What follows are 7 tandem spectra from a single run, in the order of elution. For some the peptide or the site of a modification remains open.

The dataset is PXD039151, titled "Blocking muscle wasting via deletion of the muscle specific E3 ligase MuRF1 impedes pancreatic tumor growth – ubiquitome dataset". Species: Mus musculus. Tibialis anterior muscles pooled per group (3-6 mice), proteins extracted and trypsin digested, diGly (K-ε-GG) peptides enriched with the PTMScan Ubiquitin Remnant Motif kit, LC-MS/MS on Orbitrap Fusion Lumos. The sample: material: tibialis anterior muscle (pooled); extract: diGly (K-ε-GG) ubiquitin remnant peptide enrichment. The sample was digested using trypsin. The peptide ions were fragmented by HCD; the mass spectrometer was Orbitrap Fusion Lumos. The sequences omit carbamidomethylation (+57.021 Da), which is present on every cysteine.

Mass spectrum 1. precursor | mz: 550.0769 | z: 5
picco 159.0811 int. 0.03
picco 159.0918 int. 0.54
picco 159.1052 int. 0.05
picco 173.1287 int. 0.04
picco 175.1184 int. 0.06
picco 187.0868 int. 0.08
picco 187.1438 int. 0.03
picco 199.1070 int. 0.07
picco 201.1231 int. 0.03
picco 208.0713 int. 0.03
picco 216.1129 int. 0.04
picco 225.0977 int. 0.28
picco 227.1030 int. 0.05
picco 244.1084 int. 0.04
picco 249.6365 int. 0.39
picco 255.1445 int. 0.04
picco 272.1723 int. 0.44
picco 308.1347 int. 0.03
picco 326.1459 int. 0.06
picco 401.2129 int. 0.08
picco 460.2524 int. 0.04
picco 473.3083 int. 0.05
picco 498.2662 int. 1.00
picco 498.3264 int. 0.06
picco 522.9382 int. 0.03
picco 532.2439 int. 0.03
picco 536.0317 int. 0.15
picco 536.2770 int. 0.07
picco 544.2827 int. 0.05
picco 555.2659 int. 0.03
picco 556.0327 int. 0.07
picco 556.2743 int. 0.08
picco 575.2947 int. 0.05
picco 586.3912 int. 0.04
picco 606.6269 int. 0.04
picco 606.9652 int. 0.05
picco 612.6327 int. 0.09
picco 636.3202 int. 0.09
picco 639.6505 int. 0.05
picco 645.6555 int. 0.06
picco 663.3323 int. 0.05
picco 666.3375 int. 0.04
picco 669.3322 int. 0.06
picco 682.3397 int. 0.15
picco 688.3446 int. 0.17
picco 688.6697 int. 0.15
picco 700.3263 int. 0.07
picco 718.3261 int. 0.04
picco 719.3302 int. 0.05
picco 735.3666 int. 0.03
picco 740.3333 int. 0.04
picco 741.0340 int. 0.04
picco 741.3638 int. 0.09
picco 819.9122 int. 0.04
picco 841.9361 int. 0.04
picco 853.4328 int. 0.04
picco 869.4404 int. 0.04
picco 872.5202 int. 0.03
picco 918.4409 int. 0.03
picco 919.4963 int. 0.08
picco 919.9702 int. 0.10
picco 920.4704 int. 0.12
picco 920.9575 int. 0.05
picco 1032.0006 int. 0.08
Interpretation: SHTVWEKENVKLHCSVAGWPEPR - 99%
Molecular formula: C122H184N36O35S | Mass error: +1.3 ppm | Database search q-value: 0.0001 | Measured neutral mass: 2745.348 Da
Fragment matches: 175.1184 (y_1 +R) | 272.1723 (y_2 +P) | 401.2129 (y_3 +E) | 498.2662 (y_4 +P) | 249.6365 (y_4++) | 741.3638 (y_6 +GW) | 225.0977 (b_2 +SH) | 326.1459 (b_3 +T) | 740.3333 (b_6 +VWE) | 918.4409 (b_15++) | 612.6327 (b_15+++) | 645.6555 (b_16+++ +V) | 669.3322 (b_17+++ +A) | 1032.0006 (b_18++ +G) | 688.3446 (b_18+++) | 255.1445 (y_2-NH3) | 666.3375 (y_5-H2O) | 308.1347 (b_3-H2O) | 173.1287 (internal-TV-CO) | 199.1070 (internal-PE-CO) | 201.1231 (internal-TV) | 216.1129 (internal-GW-CO) | 227.1030 (internal-PE) | 244.1084 (internal-GW) | 159.0918 (imm(W))

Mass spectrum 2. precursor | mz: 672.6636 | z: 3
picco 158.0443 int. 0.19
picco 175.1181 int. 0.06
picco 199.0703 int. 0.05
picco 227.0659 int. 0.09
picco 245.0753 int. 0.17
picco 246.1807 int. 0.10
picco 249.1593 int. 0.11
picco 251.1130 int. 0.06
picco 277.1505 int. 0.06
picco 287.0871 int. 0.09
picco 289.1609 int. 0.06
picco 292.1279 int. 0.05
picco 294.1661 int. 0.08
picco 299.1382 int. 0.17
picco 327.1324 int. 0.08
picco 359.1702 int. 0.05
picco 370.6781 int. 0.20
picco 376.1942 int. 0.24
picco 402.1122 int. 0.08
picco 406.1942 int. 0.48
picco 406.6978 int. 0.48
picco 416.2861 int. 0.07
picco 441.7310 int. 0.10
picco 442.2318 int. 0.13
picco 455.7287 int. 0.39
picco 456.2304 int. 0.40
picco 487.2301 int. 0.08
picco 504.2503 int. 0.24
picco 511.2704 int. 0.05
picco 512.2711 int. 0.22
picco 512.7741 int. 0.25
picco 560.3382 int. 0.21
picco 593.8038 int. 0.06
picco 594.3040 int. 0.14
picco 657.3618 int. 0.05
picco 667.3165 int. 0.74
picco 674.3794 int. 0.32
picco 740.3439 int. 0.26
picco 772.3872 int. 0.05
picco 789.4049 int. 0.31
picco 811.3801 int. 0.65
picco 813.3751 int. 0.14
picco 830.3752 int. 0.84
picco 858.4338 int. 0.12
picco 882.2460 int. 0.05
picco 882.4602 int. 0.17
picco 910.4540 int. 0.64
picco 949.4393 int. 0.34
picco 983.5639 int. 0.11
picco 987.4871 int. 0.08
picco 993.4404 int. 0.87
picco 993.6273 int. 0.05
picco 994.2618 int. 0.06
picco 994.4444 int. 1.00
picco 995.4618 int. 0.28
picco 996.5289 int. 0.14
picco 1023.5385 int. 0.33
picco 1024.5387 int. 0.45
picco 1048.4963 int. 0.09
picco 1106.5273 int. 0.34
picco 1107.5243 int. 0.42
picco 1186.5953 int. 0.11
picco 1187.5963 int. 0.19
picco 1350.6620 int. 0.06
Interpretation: HRPSFDAVLYYYQSGGR - 99%
Molecular formula: C92H130N26O26 | Mass error: +2.0 ppm | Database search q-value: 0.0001 | Measured neutral mass: 2014.969 Da
Fragment matches: 175.1181 (y_1 +R) | 289.1609 (y_3 +GG) | 376.1942 (y_4 +S) | 504.2503 (y_5 +Q) | 667.3165 (y_6 +Y) | 830.3752 (y_7 +Y) | 993.4404 (y_8 +Y) | 1106.5273 (y_9 +L) | 813.3751 (y_14++) | 294.1661 (b_2 +HR) | 740.3439 (b_6) | 370.6781 (b_6++) | 811.3801 (b_7 +A) | 406.1942 (b_7++) | 910.4540 (b_8 +V) | 455.7287 (b_8++) | 1023.5385 (b_9 +L) | 512.2711 (b_9++) | 1186.5953 (b_10 +Y) | 593.8038 (b_10++) | 359.1702 (y_4-NH3) | 487.2301 (y_5-NH3) | 882.4602 (a_8) | 292.1279 (internal-YQ) | 299.1382 (internal-YY-CO) | 327.1324 (internal-YY) | 406.6978 (b_7++ 13C) | 456.2304 (b_8++ 13C) | 512.7741 (b_9++ 13C) | 994.4444 (y_8 13C) | 1107.5243 (y_9 13C)

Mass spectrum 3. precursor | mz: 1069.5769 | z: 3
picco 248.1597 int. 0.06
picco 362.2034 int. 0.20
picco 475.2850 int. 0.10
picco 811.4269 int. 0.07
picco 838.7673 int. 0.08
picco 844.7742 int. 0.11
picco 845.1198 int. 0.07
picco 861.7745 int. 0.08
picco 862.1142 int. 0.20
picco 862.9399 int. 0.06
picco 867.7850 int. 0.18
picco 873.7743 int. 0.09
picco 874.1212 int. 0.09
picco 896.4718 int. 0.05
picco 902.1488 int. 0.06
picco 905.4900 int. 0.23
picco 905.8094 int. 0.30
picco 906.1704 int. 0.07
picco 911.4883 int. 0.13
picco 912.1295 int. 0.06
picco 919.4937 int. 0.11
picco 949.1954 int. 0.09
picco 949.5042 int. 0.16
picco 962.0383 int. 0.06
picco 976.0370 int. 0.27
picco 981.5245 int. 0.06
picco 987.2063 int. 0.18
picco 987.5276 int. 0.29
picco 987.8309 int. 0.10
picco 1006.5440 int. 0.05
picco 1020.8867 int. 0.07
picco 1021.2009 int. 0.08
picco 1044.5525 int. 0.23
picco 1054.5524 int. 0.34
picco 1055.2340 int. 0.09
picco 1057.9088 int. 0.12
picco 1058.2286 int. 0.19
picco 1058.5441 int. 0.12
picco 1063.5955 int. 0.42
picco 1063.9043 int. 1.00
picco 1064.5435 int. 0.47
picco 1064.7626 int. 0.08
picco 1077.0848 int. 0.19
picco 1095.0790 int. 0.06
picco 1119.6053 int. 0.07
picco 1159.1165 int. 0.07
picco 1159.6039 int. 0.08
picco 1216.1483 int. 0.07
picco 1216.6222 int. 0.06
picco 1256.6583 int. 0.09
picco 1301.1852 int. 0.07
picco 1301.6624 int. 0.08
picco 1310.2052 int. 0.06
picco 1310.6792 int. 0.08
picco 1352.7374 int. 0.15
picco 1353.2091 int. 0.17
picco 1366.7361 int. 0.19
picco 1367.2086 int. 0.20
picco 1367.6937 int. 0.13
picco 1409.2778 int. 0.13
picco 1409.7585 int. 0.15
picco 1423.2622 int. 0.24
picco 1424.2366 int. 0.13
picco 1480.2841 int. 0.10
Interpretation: RVAEQELLDASERVQLLHTQNTSLINTK - 90%
Molecular formula: C136H232N42O47 | Mass error: +1.0 ppm | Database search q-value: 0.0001 | Measured neutral mass: 3205.709 Da
Fragment matches: 248.1597 (y_2 +TK) | 362.2034 (y_3 +N) | 475.2850 (y_4 +I) | 1119.6053 (y_10) | 1256.6583 (y_11 +H) | 1077.0848 (y_19++) | 1054.5524 (b_9) | 862.9399 (b_15++) | 919.4937 (b_16++ +L) | 976.0370 (b_17++ +L) | 1044.5525 (b_18++ +H) | 1095.0790 (b_19++ +T) | 1159.1165 (b_20++ +Q) | 1216.1483 (b_21++ +N) | 1366.7361 (b_24++ +TSL) | 1423.2622 (b_25++ +I) | 1480.2841 (b_26++ +N) | 1352.7374 (y_12-NH3) | 1367.2086 (y_24-H2O++) | 1301.1852 (b_23-H2O++) | 1301.6624 (b_23-NH3++) | 1063.9043 (precursor-NH3+++)

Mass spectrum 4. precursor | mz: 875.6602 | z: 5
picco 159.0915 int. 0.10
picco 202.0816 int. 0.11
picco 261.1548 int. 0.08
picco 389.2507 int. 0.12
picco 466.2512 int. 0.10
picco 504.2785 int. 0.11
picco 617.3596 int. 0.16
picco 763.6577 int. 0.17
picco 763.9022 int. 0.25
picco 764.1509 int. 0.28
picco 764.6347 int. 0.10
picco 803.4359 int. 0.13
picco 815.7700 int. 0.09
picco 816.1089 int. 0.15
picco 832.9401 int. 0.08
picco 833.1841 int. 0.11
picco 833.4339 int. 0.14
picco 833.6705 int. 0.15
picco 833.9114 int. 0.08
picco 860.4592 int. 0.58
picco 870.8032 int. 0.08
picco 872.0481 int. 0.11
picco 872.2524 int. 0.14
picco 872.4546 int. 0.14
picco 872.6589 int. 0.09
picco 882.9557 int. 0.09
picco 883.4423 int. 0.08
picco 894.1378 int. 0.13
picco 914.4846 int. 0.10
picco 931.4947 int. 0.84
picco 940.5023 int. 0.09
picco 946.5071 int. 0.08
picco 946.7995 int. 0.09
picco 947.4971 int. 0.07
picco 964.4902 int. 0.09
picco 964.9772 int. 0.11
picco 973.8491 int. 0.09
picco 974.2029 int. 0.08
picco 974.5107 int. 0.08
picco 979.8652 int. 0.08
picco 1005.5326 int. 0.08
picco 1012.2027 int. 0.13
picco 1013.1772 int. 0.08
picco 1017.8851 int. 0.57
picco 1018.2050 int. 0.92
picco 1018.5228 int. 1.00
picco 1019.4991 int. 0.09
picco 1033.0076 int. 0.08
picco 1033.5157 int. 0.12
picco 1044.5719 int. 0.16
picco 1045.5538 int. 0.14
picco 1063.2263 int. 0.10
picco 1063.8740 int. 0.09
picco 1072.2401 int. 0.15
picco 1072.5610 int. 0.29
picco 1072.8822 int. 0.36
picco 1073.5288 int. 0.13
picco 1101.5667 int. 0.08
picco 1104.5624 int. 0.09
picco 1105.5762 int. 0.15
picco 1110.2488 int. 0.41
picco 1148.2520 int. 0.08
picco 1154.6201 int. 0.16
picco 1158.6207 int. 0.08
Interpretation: SNNFQKPKPTKGKAEAHFSLVHYAGTVDYNIAGWLDKNK - 90%
Molecular formula: C199H301N55O57 | Mass error: +6.9 ppm | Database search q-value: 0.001 | Measured neutral mass: 4373.265 Da
Fragment matches: 261.1548 (y_2 +NK) | 389.2507 (y_3 +K) | 504.2785 (y_4 +D) | 617.3596 (y_5 +L) | 803.4359 (y_6 +W) | 860.4592 (y_7 +G) | 931.4947 (y_8 +A) | 466.2512 (y_8++) | 1044.5719 (y_9 +I) | 1158.6207 (y_10 +N) | 882.9557 (y_16++) | 964.4902 (y_17++ +Y) | 1033.0076 (y_18++ +H) | 883.4423 (y_23+++) | 202.0816 (b_2 +SN) | 1018.5228 (b_28+++) | 1072.8822 (b_29+++ +Y) | 1073.5288 (y_19-H2O++) | 872.0481 (precursor-H2O^5) | 872.2524 (precursor-NH3^5) | 159.0915 (imm(W)) | 872.4546 (precursor-NH3^5 13C) | 872.6589 (precursor-NH3^5 13C2) | 1033.5157 (y_18++ 13C)

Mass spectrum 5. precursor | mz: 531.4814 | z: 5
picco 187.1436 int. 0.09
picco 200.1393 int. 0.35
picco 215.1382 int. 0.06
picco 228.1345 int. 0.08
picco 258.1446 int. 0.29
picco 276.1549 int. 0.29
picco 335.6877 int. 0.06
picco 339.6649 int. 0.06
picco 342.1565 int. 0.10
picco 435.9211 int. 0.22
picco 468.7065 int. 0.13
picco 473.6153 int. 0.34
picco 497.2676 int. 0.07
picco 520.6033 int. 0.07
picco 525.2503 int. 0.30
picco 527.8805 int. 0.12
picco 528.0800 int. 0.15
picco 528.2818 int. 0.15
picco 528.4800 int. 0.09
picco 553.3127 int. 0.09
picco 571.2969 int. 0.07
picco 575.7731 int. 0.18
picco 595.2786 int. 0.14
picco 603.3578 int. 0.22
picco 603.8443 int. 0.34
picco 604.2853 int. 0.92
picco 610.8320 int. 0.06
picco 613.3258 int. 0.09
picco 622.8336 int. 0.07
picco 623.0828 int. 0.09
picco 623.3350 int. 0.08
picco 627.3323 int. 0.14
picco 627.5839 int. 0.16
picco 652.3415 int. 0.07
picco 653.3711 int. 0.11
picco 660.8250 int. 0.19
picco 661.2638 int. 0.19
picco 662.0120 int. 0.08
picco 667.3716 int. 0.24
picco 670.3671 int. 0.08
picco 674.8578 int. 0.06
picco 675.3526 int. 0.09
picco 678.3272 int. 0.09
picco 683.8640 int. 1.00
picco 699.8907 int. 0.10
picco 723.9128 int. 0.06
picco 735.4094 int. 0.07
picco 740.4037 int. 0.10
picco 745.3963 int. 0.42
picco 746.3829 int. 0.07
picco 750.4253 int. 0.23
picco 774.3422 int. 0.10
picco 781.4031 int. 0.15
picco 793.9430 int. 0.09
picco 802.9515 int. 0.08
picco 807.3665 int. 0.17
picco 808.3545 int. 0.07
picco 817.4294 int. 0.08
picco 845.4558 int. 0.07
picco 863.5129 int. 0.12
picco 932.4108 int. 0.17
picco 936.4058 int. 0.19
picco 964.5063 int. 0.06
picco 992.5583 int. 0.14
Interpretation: FGHTKVFFKAGLLGTLEEMRDEK - 99%
Molecular formula: C121H189N31O34S | Mass error: -1.0 ppm | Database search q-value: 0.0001 | Measured neutral mass: 2652.371 Da
Fragment matches: 276.1549 (y_2 +EK) | 678.3272 (y_5 +MRD) | 339.6649 (y_5++) | 807.3665 (y_6 +E) | 936.4058 (y_7 +E) | 468.7065 (y_7++) | 525.2503 (y_8++ +L) | 575.7731 (y_9++ +T) | 604.2853 (y_10++ +G) | 660.8250 (y_11++ +L) | 781.4031 (y_14++ +AGL) | 845.4558 (y_15++ +K) | 662.0120 (y_17+++ +FF) | 342.1565 (b_3 +FGH) | 571.2969 (b_5 +TK) | 670.3671 (b_6 +V) | 335.6877 (b_6++) | 817.4294 (b_7 +F) | 964.5063 (b_8 +F) | 610.8320 (b_11++ +KAG) | 667.3716 (b_12++ +L) | 723.9128 (b_13++ +L) | 802.9515 (b_15++ +GT) | 258.1446 (y_2-H2O) | 595.2786 (y_10-H2O++) | 793.9430 (b_15-H2O++) | 527.8805 (precursor-H2O^5) | 528.0800 (precursor-NH3^5) | 187.1436 (internal-TL-CO) | 200.1393 (internal-KA) | 215.1382 (internal-TL) | 528.2818 (precursor-NH3^5 13C) | 528.4800 (precursor-NH3^5 13C2)
Looks chimeric with: NLCTLELFSVNRK [z=3] - 228.1345 (b_2) | 603.3578 (y_5) | 750.4253 (y_6) | 863.5129 (y_7) | 992.5583 (y_8)

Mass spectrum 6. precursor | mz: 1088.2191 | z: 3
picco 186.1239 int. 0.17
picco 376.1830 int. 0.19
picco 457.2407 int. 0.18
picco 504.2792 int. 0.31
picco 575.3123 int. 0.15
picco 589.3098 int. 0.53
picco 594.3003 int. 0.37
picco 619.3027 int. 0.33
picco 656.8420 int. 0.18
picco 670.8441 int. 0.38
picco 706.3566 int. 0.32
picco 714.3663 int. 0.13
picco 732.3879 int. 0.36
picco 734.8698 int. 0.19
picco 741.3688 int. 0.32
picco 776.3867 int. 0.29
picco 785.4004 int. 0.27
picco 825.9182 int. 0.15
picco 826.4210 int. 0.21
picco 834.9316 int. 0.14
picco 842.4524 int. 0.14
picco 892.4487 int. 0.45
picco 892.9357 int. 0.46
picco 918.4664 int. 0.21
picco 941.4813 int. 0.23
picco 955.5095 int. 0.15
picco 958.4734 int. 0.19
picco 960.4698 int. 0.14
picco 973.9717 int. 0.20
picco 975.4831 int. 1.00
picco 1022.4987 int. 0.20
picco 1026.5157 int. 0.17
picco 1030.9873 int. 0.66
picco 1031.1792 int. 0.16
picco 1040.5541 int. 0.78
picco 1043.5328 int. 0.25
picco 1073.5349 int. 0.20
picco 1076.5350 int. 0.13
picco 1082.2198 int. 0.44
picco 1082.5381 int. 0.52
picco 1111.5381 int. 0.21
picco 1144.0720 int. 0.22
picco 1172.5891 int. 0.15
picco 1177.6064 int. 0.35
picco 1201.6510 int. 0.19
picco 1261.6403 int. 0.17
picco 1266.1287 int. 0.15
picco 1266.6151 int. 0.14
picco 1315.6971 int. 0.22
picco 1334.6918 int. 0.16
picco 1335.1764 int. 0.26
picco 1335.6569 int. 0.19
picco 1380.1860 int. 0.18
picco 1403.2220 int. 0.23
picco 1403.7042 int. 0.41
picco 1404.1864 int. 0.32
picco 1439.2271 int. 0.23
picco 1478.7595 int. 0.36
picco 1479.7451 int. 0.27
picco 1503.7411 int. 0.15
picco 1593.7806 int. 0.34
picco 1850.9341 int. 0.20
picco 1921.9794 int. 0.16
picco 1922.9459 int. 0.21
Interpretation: GKAEAHFSLIHYAGTVDYNITGWLDKNK[+114.0429] - 80%; or GKAEAHFSLIHYAGTVDYNITGWLDK[+114.0429]NK - 5%
The site of the modification is ambiguous.
Measured neutral mass: 3261.635 Da
Fragment matches for the leading candidate: 1261.6403 (y_21++) | 1335.1764 (y_22++ +F) | 1403.7042 (y_23++ +H) | 1439.2271 (y_24++ +A) | 1503.7411 (y_25++ +E) | 1026.5157 (y_26+++ +A) | 186.1239 (b_2 +GK) | 457.2407 (b_5 +AEA) | 594.3003 (b_6 +H) | 741.3688 (b_7 +F) | 941.4813 (b_9 +SL) | 1266.6151 (b_23++) | 1082.2198 (precursor-H2O+++) | 1082.5381 (precursor-NH3+++)

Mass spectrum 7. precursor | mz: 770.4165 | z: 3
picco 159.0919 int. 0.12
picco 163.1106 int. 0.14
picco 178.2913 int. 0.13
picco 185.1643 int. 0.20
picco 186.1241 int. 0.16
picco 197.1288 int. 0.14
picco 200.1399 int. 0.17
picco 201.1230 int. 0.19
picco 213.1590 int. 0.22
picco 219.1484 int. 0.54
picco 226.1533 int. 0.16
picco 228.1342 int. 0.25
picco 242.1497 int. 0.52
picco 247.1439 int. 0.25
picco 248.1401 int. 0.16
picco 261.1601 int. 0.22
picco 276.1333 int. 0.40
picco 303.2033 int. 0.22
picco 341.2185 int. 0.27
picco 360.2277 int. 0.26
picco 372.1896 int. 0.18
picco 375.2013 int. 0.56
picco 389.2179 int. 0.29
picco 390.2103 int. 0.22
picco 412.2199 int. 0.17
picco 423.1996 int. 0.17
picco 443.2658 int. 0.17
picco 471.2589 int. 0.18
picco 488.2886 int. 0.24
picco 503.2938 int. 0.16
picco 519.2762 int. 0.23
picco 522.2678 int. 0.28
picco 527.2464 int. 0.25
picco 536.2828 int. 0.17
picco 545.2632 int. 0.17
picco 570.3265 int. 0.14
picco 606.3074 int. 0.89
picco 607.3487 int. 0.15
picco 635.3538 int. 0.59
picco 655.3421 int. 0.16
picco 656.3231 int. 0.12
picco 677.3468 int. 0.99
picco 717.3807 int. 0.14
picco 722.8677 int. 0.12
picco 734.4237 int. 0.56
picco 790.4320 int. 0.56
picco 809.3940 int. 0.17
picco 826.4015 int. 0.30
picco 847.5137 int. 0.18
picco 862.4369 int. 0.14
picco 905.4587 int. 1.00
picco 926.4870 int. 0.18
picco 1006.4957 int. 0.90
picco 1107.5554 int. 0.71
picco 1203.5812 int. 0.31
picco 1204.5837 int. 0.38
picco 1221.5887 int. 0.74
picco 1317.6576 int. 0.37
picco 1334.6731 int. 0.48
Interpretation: VFQFLVLQLNTTDLASSEGVK - 99%
Molecular formula: C105H169N25O33 | Mass error: -1.6 ppm | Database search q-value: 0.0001 | Measured neutral mass: 2308.228 Da
Fragment matches: 303.2033 (y_3 +GVK) | 519.2762 (y_5 +SE) | 606.3074 (y_6 +S) | 677.3468 (y_7 +A) | 790.4320 (y_8 +L) | 905.4587 (y_9 +D) | 1006.4957 (y_10 +T) | 1107.5554 (y_11 +T) | 1221.5887 (y_12 +N) | 1334.6731 (y_13 +L) | 247.1439 (b_2 +VF) | 375.2013 (b_3 +Q) | 522.2678 (b_4 +F) | 635.3538 (b_5 +L) | 734.4237 (b_6 +V) | 847.5137 (b_7 +L) | 1203.5812 (y_12-H2O) | 1204.5837 (y_12-NH3) | 1317.6576 (y_13-NH3) | 722.8677 (y_14-H2O++) | 219.1484 (a_2) | 185.1643 (internal-LV-CO) | 200.1399 (internal-LN-CO) | 213.1590 (internal-LV) | 228.1342 (internal-LN) | 242.1497 (internal-LQ) | 248.1401 (internal-FQ-CO) | 261.1601 (internal-FL) | 276.1333 (internal-FQ) | 341.2185 (internal-VLQ) | 360.2277 (internal-FLV) | 389.2179 (internal-QFL) | 423.1996 (internal-FQF) | 488.2886 (internal-QFLV) | 536.2828 (internal-FQFL)